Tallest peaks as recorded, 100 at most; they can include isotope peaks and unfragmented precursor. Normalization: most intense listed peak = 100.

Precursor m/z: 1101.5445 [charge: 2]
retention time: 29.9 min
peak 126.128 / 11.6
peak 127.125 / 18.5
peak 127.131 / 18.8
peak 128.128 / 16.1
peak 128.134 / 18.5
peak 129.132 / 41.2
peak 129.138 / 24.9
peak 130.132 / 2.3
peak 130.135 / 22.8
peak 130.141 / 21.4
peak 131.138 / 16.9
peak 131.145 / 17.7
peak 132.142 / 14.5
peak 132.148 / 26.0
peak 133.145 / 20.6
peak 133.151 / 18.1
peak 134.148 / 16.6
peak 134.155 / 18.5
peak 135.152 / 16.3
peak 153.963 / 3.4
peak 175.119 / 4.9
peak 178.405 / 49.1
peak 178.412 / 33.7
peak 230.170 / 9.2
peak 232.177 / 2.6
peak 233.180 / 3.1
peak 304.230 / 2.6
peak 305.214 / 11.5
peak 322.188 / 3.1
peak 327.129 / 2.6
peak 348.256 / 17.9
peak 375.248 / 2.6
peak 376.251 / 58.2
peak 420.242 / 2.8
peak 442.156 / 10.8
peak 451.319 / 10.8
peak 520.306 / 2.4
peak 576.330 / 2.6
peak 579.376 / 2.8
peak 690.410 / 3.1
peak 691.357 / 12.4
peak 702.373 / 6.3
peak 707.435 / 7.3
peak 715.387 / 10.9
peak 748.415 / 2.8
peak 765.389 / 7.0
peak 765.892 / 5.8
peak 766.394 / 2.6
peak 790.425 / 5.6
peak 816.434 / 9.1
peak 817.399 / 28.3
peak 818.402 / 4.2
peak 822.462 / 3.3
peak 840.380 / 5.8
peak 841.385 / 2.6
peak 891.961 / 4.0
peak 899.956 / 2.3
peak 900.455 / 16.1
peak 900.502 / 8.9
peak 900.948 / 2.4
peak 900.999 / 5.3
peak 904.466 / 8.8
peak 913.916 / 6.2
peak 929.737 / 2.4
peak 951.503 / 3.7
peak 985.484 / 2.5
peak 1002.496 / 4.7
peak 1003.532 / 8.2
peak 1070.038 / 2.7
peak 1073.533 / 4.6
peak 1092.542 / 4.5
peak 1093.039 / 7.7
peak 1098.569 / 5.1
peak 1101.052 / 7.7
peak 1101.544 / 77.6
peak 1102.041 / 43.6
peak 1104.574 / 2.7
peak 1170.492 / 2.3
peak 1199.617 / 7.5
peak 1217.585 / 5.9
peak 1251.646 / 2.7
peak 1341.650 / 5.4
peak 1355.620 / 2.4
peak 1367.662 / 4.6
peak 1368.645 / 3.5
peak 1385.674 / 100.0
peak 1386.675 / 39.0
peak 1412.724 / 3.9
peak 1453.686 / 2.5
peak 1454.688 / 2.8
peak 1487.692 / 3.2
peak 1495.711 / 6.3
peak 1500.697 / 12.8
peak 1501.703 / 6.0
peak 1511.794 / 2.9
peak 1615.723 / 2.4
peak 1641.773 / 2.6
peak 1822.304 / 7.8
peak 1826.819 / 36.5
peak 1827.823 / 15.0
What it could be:
1. [+304.2071]-APGGDDPAGSAGETPGWLSR [very high, 99%]
Formula: C88[13C]7H145N25[15N]2O33; Theoretical neutral mass: 2201.0674 Da; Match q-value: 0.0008; Species: Homo sapiens; Stretches of unproven order: P2-G4, P7-A8, G9-S10, G12-E13, P15-G16, W17-S19
Labelled peaks:
- 175.12: y1
- 715.39: y6
- 816.43: y7
- 1002.50: y9
- 1073.53: y10
- 1217.59: y12
- 1385.67: y14
- 1500.70: y15
- 1615.72: y16
- 1826.82: y19
- 913.92: y19++
- 376.25: b1
- 702.37: b5
- 817.40: b6
- 985.48: b8
- 1487.69: b14
- 1641.77: b16
- 1367.66: y14-H2O
- 1368.65: b13-H2O
- 348.26: a1
- 1092.54: precursor-H2O++
- 1093.04: precursor-NH3++
- 1101.54: precursor++
- 327.13: internal PGGD
- 442.16: internal PGGDD
- 305.21: whole tag
- 126.13: reporter
- 127.13: reporter
- 127.13: reporter
- 128.13: reporter
- 128.13: reporter
- 129.13: reporter
- 129.14: reporter
- 130.13: reporter
- 130.14: reporter
- 130.14: reporter
- 131.14: reporter
- 131.15: reporter
- 132.14: reporter
- 132.15: reporter
- 133.15: reporter
- 133.15: reporter
- 134.15: reporter
- 134.16: reporter
- 135.15: reporter
- 818.40: b6 isotope
- 1102.04: precursor++ isotope
- 1386.68: y14 isotope
- 1501.70: y15 isotope
- 1827.82: y19 isotope

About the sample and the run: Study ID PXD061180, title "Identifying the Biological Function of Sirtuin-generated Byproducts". Organism(s): Homo sapiens. Proteins were proteolysed with trypsin. Which instrument and fragmentation? Orbitrap Fusion Lumos and HCD.